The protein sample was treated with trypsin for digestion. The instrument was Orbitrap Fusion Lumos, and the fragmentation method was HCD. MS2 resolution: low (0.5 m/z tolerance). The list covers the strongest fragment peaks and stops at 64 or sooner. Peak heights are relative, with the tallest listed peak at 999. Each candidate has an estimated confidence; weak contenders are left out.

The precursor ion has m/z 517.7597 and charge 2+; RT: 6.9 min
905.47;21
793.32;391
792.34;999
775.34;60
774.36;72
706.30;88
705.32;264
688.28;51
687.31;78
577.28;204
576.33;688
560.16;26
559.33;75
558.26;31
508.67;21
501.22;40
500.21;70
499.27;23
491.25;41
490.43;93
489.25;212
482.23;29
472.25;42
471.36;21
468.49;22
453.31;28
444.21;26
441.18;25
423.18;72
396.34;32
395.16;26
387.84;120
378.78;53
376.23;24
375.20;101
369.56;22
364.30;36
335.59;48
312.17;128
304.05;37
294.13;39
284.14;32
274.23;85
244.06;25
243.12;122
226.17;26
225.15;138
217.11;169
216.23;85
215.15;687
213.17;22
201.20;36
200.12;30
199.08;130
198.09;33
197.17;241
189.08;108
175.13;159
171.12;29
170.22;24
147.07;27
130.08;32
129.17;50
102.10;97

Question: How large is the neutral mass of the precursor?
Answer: 1033.505 Da, i.e. (m/z − 1.00728) × 2.

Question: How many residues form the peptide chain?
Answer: Its length is 9 residues.

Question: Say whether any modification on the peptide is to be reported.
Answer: The answer is no.

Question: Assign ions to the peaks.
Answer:
ion	m/z
a1	102.10
y1	175.13
a2	215.15
b2-H2O	225.15
b2	243.12
y2	274.23
b3-H2O	312.17
y3	375.20
y3+i	376.23
y7-H2O(2+)	387.84
b4-H2O	441.18
y8(2+)	453.31
y4-NH3	472.25
y4	489.25
y4+i	490.43
y5-H2O	558.26
y5-NH3	559.33
y5-NH3+i	560.16
y5	576.33
y5+i	577.28
y6-H2O	687.31
y6	705.32
y6+i	706.30
y7-H2O	774.36
y7	792.34
y7+i	793.32
y8	905.47

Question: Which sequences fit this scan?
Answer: ELSESNTVR (almost certain, 99%)

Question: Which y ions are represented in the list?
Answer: y1, y2, y3, y4, y5, y6, y7 and y8.

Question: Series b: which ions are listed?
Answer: b2.